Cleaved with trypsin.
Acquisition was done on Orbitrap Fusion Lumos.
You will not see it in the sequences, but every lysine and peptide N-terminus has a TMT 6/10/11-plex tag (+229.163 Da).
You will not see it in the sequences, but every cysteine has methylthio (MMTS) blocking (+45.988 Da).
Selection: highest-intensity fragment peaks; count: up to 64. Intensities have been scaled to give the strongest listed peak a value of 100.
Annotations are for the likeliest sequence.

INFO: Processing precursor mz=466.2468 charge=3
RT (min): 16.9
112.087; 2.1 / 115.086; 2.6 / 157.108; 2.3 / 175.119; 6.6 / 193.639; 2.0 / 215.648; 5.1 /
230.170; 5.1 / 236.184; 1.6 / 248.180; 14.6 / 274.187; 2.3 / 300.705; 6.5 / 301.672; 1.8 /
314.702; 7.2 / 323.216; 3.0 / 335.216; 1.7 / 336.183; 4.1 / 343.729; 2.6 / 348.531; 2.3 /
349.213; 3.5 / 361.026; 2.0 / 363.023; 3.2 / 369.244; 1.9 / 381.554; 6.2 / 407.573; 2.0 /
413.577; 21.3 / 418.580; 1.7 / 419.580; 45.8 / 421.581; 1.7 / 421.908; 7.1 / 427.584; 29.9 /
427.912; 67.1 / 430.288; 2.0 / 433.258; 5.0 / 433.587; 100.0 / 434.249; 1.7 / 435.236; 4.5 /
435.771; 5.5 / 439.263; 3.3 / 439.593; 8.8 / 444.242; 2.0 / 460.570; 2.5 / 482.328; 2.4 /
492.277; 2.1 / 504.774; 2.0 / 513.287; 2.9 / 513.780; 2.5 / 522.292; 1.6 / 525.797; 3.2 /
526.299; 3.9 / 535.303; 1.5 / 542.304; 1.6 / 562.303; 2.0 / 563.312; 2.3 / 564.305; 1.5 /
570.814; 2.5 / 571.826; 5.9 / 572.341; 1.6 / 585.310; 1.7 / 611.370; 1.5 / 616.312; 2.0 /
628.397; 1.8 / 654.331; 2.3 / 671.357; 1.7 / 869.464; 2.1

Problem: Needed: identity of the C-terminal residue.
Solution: Arginine (R)

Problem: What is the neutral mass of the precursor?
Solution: 1395.719 Da = 3 × (m/z − 1.00728).

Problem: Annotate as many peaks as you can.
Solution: 433.587 = prec-H3PO4+++ | 314.702 = b3++ | 175.119 = y1+ | 230.170 = cleaved tag | 215.648 = y3++ | 435.236 = b6-H3PO4++ | 336.183 = y6-H3PO4++ | 349.213 = b4-H3PO4++ | 513.287 = b7-H3PO4++ | 460.570 = prec-NH3+++ | 482.328 = b2-NH3+ | 157.108 = y1-H2O+ | 274.187 = y2+ | 112.087 = immonium R-NH3 | 869.464 = b6-H3PO4+ | 430.288 = y3+ | 193.639 = b1++ | 301.672 = y5++ | 628.397 = b3+ | 671.357 = y6-H3PO4+ | 585.310 = y5-NH3+ | 611.370 = b3-NH3+

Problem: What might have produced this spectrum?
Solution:
1. RLES(+79.97)GDRVR (confidence 99%)

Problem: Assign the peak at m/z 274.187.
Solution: For m/z 274.187, the assignment is y2+: the last 2 residues (VR), charge 1+.

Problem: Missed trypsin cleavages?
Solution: Yes, 2: after R1 and R7.